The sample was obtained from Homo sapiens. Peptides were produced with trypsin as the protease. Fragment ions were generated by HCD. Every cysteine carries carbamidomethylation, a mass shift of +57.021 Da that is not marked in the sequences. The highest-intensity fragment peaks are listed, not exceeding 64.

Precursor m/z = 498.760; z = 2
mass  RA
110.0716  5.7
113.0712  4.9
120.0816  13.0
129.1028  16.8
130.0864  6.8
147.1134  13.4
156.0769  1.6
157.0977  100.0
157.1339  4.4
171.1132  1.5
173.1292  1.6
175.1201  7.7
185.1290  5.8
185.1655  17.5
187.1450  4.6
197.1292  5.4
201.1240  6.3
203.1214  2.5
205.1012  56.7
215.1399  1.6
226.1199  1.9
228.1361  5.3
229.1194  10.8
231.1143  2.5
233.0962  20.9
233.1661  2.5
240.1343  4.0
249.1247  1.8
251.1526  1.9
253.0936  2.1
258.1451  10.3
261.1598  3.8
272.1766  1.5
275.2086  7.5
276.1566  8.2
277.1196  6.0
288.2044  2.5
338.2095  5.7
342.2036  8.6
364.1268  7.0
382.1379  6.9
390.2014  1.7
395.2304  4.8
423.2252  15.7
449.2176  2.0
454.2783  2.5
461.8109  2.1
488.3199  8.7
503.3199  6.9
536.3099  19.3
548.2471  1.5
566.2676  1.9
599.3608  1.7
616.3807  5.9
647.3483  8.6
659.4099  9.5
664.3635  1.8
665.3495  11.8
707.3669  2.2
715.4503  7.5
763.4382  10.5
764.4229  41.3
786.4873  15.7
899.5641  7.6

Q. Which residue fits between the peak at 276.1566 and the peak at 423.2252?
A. A difference of 147.0686 is observed; it matches phenylalanine (F), residue mass 147.0684.

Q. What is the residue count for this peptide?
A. Number of residues: 8.

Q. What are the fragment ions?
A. y(1) at 147.1134, y(2) at 276.1566, y(3) at 423.2252, y(4) at 536.3099, y(5) at 665.3495, y(6) at 764.4229, b(2) at 233.0962, y(1)-H2O at 129.1028, y(1)-NH3 at 130.0864, y(2)-H2O at 258.1451, y(5)-H2O at 647.3483, a(2) at 205.1012, int VQ(deam)L at 342.2036, int Q(deam)LF at 390.2014, immonium F at 120.0816

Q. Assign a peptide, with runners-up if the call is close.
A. TMVQ(deam)LFEK
Confidence: 99%

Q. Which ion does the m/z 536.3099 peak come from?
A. m/z 536.3099 is due to y(4), that is, the last 4 residues (LFEK), charge 1+.

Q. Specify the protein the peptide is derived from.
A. Signal recognition particle receptor subunit alpha (SRPRA, P08240), residues 485 to 492.

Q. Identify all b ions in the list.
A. b2.

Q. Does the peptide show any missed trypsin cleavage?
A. The peptide contains none.